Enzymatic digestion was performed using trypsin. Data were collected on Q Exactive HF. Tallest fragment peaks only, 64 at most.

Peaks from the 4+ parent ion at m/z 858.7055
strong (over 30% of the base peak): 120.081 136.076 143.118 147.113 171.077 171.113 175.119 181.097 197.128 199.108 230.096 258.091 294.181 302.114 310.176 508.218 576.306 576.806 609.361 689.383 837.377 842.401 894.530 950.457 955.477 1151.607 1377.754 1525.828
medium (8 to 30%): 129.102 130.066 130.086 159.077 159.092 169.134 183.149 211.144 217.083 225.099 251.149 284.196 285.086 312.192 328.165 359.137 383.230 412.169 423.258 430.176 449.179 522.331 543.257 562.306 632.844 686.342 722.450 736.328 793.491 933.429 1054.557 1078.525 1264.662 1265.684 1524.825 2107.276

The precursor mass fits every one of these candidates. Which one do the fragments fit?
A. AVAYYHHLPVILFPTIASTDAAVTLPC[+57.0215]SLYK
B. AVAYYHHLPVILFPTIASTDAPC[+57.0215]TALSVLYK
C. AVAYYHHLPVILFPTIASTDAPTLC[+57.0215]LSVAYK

B; AVAYYHHLPVILFPTIASTDAPC[+57.0215]TALSVLYK.

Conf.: near certain
Peak labels:
m/z 955.48: b(8)
m/z 1151.61: b(10)
m/z 120.08: F immonium
m/z 181.10: internal PT-H2O
m/z 171.11: b(2)
m/z 842.40: b(7)
m/z 199.11: internal PT
m/z 576.81: b(10)++ 13C
m/z 1377.75: b(12)
m/z 609.36: y(5)
m/z 258.09: internal PC[+57.0215]
m/z 576.31: b(10)++
m/z 689.38: b(12)++
m/z 136.08: Y immonium
m/z 147.11: y(1)
m/z 143.12: a(2)
m/z 310.18: y(2)
m/z 294.18: internal PTI-H2O
m/z 1525.83: b(13) 13C
m/z 230.10: internal PC[+57.0215]-CO
m/z 197.13: internal PV
m/z 894.53: y(8)
m/z 359.14: internal PC[+57.0215]T
m/z 1054.56: y(9)
m/z 1524.83: b(13)
m/z 312.19: internal PTI
m/z 543.26: internal PC[+57.0215]TAL
m/z 632.84: b(11)++
m/z 430.18: internal APC[+57.0215]T
m/z 1264.66: b(11)
m/z 183.15: internal LP-CO
m/z 793.49: y(7)
m/z 169.13: internal PV-CO
m/z 251.15: internal HL
m/z 217.08: internal TD
m/z 130.09: y(1)-NH3
m/z 383.23: internal PTIA
m/z 522.33: y(4)
m/z 129.10: y(1)-H2O
m/z 423.26: y(3)
m/z 159.08: internal AS
m/z 722.45: y(6)
m/z 211.14: internal LP
Probable co-eluting peptide: WDFFSHLPESLHQLTIDMSDR (3+, m/z 858.74): y(1) 175.12, b(2) 302.11, b(3) 449.18, y(4) 508.22, y(6) 736.33, y(7) 837.38, b(7) 933.43, y(8) 950.46, y(9) 1078.53